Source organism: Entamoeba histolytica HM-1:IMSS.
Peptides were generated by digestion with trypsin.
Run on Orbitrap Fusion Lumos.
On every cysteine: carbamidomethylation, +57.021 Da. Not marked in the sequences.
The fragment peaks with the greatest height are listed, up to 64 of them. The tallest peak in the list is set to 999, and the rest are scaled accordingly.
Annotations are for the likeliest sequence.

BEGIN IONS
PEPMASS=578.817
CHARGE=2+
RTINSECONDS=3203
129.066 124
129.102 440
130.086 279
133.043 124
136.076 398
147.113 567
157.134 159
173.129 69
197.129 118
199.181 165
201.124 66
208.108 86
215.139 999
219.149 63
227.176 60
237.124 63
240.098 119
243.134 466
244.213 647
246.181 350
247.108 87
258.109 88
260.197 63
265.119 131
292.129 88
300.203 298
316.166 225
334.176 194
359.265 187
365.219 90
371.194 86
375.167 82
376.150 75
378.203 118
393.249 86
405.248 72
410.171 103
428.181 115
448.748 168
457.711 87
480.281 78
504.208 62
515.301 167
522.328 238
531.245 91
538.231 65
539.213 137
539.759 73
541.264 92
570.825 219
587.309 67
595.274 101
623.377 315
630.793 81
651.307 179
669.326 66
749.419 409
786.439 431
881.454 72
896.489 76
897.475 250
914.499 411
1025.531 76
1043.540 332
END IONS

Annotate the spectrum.
147.11 [y1], 246.18 [y2], 359.27 [y3], 522.33 [y4], 623.38 [y5], 786.44 [y6], 914.50 [y7], 1043.54 [y8], 243.13 [b2], 371.19 [b3], 129.10 [y1-H2O], 130.09 [y1-NH3], 896.49 [y7-H2O], 897.48 [y7-NH3], 448.75 [y7-H2O^2], 1025.53 [y8-H2O], 215.14 [a2], 237.12 [YT-CO internal], 240.10 [EQ-H2O internal], 247.11 [YT-H2O internal], 258.11 [EQ internal], 265.12 [YT internal], 292.13 [QY internal], 378.20 [TYL internal], 410.17 [YTY-H2O internal], 428.18 [YTY internal], 541.26 [YTYL internal], 136.08 [Imm-Y]

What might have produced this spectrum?
IEQYTYLVK, firm

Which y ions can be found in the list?
y1, y2, y3, y4, y5, y6, y7 and y8.

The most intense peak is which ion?
m/z: 215.139 | Ion: a2 | Description: the first 2 residues (IE), charge 1+, minus CO

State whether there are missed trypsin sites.
It has none.

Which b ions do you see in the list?
b2 and b3.